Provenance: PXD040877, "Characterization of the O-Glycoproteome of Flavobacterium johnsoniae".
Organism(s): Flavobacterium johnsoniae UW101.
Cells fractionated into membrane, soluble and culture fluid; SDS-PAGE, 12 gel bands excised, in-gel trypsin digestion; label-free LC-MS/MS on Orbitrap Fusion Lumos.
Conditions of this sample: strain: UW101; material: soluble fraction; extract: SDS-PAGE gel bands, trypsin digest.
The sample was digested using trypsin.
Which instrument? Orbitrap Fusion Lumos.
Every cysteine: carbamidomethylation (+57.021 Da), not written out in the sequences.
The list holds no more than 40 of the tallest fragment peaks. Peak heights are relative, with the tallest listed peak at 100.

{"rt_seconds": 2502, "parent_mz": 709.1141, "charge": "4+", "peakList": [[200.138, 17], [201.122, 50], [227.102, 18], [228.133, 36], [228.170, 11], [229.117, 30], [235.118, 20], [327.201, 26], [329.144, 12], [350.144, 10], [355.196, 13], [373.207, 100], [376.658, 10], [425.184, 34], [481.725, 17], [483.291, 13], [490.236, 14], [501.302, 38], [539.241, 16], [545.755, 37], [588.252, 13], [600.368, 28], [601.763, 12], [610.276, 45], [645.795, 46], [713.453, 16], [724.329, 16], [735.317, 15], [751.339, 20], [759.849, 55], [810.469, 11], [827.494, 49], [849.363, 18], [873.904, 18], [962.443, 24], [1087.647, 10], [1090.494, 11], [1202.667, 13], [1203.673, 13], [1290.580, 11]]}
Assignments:
y3 373.207
y4 501.302
y5 600.368
y6 713.453
y7 827.494
y9 1087.647
y10 1202.667
b2 229.117
b9^2+ 539.241
b12^2+ 724.329
b13^2+ 759.849
b15^2+ 873.904
y3-H2O 355.196
y4-H2O 483.291
y7-NH3 810.469
b13-NH3^2+ 751.339
a2 201.122
int. NL-CO 200.138
int. EP 227.102
int. NL 228.133
int. VK 228.170
int. PH 235.118
int. NLV 327.201
int. QEA 329.144
int. PHD 350.144
int. PHDTH 588.252
int. PHDTHF 735.317
y10 iso1 1203.673
First choice: VEPHDTHFNLQEALDFINLVKPEK
Certainty: 0.90
Chemical formula: C129H197N33O39
Bonds covered: 11 of 23
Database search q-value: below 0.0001
Organism: Flavobacterium johnsoniae
Measured neutral mass: 2832.427 Da